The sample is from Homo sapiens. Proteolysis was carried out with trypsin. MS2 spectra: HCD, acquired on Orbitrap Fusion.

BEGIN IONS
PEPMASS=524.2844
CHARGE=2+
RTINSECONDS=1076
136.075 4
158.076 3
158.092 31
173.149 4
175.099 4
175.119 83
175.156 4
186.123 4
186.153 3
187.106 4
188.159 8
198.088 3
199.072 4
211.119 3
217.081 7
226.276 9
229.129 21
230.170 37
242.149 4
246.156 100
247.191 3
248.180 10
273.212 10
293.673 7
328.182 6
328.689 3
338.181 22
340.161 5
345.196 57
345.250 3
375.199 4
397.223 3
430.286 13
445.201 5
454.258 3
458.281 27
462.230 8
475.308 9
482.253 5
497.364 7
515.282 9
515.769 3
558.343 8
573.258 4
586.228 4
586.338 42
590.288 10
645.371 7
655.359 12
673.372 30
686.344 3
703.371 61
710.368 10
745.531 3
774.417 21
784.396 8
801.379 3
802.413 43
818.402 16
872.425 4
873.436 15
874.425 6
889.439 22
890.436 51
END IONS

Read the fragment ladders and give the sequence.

Given a precursor m/z of 524.2844 and a charge of 2+, the neutral mass equals 1046.554 Da.

Start at 19.018 (water plus a proton) and follow the y series from the C-terminus:
y1 175.119: +156.101 = R
y2 246.156: +71.037 = A
y3 375.199: +129.043 = E
y4 462.230: +87.031 = S
y5 590.288: +128.058 = Q
y6 703.371: +113.083 = L/I
Whole peptide (MH+) minus the last y ion: 344.19 = D with the terminal +229.16

b series, reading in from the N-terminus, initial value a proton (1.007):
b1 345.196: +344.189 = D with the terminal +229.16
b2 458.281: +113.085 = L/I
b3 586.338: +128.057 = Q
b4 673.372: +87.034 = S
b5 802.413: +129.041 = E
Gap from the last b ion to MH+ - H2O: 227.14 = perhaps A + R, or L/I + N, or Q + V (order unknown)

The peptide [TMT6plex]-DIQSEAR is the match, with a theoretical mass of 1046.556 Da. The masses do not tell L from I, so that choice is not read from the ladders.

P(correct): 99%
Peak labels: y1 = 175.119, y2 = 246.156, y3 = 375.199, y4 = 462.230, y5 = 590.288, y6 = 703.371, b1 = 345.196, b2 = 458.281, b3 = 586.338, b4 = 673.372, b5 = 802.413, y1-NH3 = 158.092, y2-NH3 = 229.129, y4-NH3 = 445.201, y5-NH3 = 573.258, y6-NH3 = 686.344, b4-H2O = 655.359, b5-H2O = 784.396, a2 = 430.286, a3 = 558.343, a5 = 774.417, parent-H2O^2 = 515.282, parent-NH3^2 = 515.769, internal-SE-H2O = 199.072, internal-SE = 217.081, internal-IQ = 242.149, whole tag = 230.170